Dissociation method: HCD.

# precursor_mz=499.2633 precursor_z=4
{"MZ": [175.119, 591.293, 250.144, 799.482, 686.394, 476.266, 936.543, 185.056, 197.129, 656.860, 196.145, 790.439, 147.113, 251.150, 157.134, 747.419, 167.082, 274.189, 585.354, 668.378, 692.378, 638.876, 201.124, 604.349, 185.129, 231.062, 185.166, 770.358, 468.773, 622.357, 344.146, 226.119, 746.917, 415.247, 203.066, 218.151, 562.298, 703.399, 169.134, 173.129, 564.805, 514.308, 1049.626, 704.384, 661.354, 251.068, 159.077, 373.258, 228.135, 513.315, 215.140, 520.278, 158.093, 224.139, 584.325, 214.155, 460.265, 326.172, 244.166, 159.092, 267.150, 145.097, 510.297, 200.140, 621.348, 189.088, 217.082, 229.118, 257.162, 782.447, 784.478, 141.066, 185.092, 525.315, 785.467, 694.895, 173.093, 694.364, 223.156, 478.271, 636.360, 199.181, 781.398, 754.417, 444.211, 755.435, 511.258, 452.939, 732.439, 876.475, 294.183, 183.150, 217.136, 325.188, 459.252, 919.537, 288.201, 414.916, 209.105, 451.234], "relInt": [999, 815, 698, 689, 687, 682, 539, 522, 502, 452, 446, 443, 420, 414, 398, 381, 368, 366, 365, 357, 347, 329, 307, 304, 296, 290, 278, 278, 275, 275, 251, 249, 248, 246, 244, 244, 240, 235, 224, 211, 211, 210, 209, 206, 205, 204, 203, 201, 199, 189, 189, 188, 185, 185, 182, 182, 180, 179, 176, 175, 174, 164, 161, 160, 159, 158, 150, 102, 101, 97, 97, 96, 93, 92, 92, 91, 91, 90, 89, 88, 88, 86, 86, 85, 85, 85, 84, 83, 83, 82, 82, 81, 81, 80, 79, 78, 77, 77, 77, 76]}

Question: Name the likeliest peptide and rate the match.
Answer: DDIASSENLLHLTANRPK [99%]

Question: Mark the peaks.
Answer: 147.113 is y1, 244.166 is y2, 514.308 is y4, 585.354 is y5, 686.394 is y6, 799.482 is y7, 936.543 is y8, 468.773 is y8++, 1049.626 is y9, 525.315 is y9++, 638.876 is y11++, 703.399 is y12++, 746.917 is y13++, 790.439 is y14++, 231.062 is b2, 344.146 is b3, 668.378 is y6-H2O, 782.447 is y7-NH3, 460.265 is y8-NH3++, 694.895 is y12-NH3++, 203.066 is a2, 444.211 is SENL internal, 747.419 is y13++ isotope

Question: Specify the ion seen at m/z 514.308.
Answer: The peak at m/z 514.308 is assigned to y4, which represents the last 4 residues (NRPK), charge 1+.

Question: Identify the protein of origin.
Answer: CD2-associated protein (CD2AP, Q9Y5K6), residues 478 to 495.

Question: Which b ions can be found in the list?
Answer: b2 and b3.

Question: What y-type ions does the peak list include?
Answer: y1, y2, y4, y5, y6, y7, y8, y9, y11, y12, y13 and y14.